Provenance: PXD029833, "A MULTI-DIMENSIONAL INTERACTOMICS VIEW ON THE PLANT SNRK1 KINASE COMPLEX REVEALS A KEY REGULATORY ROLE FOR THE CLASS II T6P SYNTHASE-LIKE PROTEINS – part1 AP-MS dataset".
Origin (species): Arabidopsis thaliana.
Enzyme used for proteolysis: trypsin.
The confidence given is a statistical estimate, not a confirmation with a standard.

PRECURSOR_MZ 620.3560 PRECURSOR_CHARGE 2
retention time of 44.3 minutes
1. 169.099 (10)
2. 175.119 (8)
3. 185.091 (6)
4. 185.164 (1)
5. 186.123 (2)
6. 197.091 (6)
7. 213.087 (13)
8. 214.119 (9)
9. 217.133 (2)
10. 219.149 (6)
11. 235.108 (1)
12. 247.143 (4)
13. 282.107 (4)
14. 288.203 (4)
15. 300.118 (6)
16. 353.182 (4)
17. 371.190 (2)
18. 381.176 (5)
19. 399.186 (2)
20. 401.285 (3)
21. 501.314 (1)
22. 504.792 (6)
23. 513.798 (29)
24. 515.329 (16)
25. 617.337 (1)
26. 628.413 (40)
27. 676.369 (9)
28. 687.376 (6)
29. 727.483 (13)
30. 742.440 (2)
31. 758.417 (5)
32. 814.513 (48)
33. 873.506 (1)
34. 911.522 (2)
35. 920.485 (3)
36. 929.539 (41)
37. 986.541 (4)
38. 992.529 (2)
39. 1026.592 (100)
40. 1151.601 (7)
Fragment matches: y1 175.12, PD-CO internal 185.09, a2 186.12, b2-NH3 197.09, PD internal 213.09, b2 214.12, PDS-H2O internal 282.11, y2 288.20, PDS internal 300.12, PDSV internal 399.19, y3 401.29, y9-H2O++ 504.79, y9++ 513.80, y4 515.33, y5 628.41, y6 727.48, y7 814.51, y8-H2O 911.52, y8 929.54, y9 1026.59
ID: VNPDSVLNLLR
P(correct): 99%
PTMs: none; Formula: C54H94N16O17; Calculated mass: 1238.6983 Da; Matched intensity: 83%; Backbone bonds with an ion: 9 of 10; Observed mass: 1238.697 Da